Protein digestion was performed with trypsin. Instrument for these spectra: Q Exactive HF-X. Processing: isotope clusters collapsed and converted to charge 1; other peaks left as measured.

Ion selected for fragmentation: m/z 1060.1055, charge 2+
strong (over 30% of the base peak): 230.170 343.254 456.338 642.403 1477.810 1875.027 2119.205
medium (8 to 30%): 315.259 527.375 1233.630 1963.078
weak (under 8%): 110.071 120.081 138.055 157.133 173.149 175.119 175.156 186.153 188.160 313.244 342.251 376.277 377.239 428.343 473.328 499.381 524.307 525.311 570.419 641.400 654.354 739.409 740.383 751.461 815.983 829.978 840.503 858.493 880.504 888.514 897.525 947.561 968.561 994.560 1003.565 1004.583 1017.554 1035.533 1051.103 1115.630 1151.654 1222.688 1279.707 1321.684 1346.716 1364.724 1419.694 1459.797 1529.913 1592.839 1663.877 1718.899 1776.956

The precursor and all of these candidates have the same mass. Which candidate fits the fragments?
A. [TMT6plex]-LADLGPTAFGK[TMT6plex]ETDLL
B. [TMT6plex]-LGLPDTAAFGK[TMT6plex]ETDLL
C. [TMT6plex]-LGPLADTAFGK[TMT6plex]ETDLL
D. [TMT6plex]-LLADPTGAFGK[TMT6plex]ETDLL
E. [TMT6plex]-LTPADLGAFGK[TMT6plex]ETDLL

Choose D, [TMT6plex]-LLADPTGAFGK[TMT6plex]ETDLL. Ion matches (b and y): 17 for A, 14 for B, 14 for C, 23 for D and 16 for E.

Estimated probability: 0.99
Peak labels: 947.561 is y6; 1004.583 is y7; 1151.654 is y8; 1222.688 is y9; 1279.707 is y10; 1477.810 is y12; 739.409 is y12(2+); 1592.839 is y13; 1663.877 is y14; 1776.956 is y15; 343.254 is b1; 456.338 is b2; 527.375 is b3; 642.403 is b4; 840.503 is b6; 897.525 is b7; 968.561 is b8; 1115.630 is b9; 1529.913 is b11; 829.978 is b12(2+); 880.504 is b13(2+); 1875.027 is b14; 994.560 is b15(2+); 1459.797 is y12-H2O; 315.259 is a1; 428.343 is a2; 499.381 is a3; 1051.103 is prec-H2O(2+); 2119.205 is prec; 120.081 is imm(F); 230.170 is tag ion